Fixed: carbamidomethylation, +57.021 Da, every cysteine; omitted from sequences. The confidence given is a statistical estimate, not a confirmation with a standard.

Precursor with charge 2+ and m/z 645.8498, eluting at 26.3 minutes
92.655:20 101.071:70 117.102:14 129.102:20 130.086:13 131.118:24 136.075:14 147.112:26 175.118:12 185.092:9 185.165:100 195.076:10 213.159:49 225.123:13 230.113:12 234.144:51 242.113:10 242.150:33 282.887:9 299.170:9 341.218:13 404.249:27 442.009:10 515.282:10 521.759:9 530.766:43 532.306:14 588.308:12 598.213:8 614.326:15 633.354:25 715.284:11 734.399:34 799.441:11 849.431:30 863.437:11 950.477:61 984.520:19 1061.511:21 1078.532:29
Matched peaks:
147.11 y1
234.14 y2
404.25 y4
532.31 y5
633.35 y6
734.40 y7
849.43 y8
950.48 y9
1078.53 y10
213.16 b2
341.22 b3
129.10 y1-H2O
130.09 y1-NH3
515.28 y5-NH3
1061.51 y10-NH3
530.77 y10-H2O^2
185.17 a2
230.11 int. QT
242.15 int. LQ
299.17 int. QGI
101.07 immonium Q
Shortlist:
1) VLQTDTTQGISK (prob. 99%)
Formula: C54H95N15O21; Monoisotopic mass: 1289.6827 Da; Precursor error: +1.8 ppm; Explained intensity: 74%; Bonds covered: 9 of 11; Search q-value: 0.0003; Precursor neutral mass: 1289.685 Da

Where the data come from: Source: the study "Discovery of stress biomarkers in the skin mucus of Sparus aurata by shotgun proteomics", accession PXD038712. Taxonomy: Sparus aurata. Cleavage enzyme: trypsin. Data acquired on Q Exactive.